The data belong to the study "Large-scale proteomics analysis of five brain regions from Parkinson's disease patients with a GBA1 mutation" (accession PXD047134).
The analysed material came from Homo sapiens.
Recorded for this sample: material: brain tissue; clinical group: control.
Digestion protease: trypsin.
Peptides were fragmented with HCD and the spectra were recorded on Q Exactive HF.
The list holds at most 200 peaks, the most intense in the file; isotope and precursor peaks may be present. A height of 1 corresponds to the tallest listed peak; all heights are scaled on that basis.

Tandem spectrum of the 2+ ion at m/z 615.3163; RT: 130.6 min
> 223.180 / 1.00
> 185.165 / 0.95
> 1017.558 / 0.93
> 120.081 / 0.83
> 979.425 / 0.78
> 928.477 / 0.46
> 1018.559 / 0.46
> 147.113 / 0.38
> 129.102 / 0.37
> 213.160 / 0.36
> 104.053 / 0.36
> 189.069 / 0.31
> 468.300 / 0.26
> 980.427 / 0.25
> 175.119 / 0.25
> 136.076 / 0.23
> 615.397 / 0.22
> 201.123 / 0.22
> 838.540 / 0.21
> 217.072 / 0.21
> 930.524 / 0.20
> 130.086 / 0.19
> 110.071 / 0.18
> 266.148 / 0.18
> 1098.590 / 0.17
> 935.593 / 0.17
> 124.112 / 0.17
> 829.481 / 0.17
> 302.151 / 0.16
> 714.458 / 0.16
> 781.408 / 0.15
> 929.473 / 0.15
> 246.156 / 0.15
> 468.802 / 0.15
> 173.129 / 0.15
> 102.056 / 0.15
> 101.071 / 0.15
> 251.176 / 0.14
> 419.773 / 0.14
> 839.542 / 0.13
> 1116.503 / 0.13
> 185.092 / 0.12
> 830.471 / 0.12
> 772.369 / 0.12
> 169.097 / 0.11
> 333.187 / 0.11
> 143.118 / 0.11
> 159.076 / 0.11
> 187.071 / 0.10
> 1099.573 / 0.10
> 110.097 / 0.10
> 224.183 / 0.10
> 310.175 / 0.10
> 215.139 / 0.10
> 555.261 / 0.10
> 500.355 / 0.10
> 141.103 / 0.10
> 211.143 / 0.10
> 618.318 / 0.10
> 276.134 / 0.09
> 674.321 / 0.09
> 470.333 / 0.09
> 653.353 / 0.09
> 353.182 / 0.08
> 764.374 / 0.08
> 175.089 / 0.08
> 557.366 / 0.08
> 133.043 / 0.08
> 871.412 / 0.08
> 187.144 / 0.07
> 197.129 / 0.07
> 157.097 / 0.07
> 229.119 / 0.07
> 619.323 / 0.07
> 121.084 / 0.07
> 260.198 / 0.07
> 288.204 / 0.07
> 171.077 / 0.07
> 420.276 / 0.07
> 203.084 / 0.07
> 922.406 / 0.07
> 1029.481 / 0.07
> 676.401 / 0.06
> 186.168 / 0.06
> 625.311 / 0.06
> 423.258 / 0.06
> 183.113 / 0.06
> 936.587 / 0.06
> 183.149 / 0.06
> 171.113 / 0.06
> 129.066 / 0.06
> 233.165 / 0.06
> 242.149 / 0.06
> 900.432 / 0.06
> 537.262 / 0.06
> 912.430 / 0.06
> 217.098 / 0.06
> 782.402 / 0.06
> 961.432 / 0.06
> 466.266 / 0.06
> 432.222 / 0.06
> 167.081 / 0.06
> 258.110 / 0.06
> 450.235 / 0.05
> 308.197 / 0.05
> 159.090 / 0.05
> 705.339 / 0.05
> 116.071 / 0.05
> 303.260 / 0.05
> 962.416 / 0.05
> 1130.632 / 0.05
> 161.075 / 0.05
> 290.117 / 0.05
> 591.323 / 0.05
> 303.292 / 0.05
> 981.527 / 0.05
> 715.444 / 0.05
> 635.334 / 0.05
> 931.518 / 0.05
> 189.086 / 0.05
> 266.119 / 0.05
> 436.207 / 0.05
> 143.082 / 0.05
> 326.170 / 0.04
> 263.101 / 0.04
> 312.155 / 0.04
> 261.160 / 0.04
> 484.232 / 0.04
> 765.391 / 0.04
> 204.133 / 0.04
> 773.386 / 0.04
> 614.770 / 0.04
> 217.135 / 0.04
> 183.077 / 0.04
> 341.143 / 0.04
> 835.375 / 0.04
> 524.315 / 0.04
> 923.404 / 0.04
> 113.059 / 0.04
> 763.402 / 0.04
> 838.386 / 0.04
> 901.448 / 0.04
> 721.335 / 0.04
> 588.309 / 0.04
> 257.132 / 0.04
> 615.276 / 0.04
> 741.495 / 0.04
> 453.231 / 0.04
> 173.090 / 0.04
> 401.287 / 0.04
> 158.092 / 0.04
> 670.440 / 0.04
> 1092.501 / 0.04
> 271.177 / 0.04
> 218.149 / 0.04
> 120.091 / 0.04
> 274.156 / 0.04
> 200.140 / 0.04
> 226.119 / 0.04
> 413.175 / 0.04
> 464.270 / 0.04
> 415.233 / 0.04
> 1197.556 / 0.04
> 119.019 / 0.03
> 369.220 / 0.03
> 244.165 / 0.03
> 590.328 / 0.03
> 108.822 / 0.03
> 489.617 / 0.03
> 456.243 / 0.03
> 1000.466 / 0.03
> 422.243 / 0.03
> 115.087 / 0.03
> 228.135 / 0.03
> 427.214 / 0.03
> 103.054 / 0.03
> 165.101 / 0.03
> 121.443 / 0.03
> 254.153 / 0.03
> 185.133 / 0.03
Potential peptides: {"MGIFQETLYK": "99%"}
Modified residues: none | Calculated monoisotopic mass: 1228.6162 Da | Mass error: +1.5 ppm | Intensity explained: 23% | Bond coverage: 9 of 9
Peaks accounted for: imm F = 120.081, y7 = 928.477, y1 = 147.113, y1-H2O = 129.102, imm M = 104.053, b2 = 189.069, imm Y = 136.076, y1-NH3 = 130.086, y9 = 1098.590, b3 = 302.151, y6 = 781.408, y7 13C = 929.473, imm E = 102.056, imm Q = 101.071, y2 = 310.175, y5 = 653.353, y6-NH3 = 764.374, imm F 13C = 121.084, y3 = 423.258, a2 = 161.075, y5-H2O = 635.334, y4 = 524.315, y6-H2O = 763.402, a3 = 274.156